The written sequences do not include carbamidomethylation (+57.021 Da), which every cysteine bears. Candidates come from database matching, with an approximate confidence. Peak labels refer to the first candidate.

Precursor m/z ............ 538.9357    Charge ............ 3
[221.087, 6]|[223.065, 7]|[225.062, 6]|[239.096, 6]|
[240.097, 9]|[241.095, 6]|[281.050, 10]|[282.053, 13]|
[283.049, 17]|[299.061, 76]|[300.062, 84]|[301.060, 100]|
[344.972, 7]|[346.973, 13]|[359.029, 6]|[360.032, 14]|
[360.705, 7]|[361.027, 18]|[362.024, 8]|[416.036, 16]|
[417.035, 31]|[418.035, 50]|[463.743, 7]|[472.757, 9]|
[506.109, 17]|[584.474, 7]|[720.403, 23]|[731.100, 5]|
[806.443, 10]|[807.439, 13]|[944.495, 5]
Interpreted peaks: 720.40: y(5), 360.71: y(5)^2+, 807.44: y(6), 944.50: y(7), 472.76: y(7)^2+, 463.74: y(7)-H2O^2+
Candidate peptides:
#1 NPSDSAVHSPFTK(lac)R, probability 35%

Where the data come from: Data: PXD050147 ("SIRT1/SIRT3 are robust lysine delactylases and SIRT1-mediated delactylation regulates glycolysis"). The sample derives from Homo sapiens. Sample details: strain: HepG2; material: cells; health: hepatoblastoma; genotype: wild type; extract: lysine lactylation peptide enrichment (pan anti-Kla). The digestion used trypsin. The fragmentation method was HCD, and the measurements were made on Q Exactive HF.